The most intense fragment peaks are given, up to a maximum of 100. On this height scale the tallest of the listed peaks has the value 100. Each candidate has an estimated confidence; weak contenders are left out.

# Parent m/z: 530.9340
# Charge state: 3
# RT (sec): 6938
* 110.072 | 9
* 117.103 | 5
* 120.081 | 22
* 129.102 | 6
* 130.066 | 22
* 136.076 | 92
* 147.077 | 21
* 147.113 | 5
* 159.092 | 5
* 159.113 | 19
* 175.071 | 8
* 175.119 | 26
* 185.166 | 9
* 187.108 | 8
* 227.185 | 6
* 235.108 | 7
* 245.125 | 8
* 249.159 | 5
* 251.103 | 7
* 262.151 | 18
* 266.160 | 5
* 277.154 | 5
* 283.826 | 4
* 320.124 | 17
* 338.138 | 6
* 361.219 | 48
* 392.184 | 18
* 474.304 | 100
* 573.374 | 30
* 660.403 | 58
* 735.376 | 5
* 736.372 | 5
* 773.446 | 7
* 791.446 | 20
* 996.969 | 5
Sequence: SSYLDYAMSVIVSR (confidence 0.99)
Formula: C70H111N17O23S | Error: +2.7 ppm | Explained intensity: 81% | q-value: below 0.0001 | Taxon: Paracoccus denitrificans | Neutral mass: 1589.780 Da
Fragment annotation:
136.076: immonium Y
147.077: a(2)
159.113: internal-SV-CO
175.071: b(2)
175.119: y(1)
187.108: internal-SV
235.108: internal-YA
245.125: y(2)-NH3
249.159: internal-YL-CO
251.103: internal-SY
262.151: y(2)
277.154: internal-YL
320.124: b(3)-H2O
338.138: b(3)
361.219: y(3)
392.184: internal-YLD
474.304: y(4)
573.374: y(5)
660.403: y(6)
791.446: y(7)

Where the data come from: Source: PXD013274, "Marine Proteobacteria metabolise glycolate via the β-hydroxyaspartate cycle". Taxon: Paracoccus denitrificans PD1222. The digest was prepared with trypsin. Measurements were performed with Q Exactive as the instrument.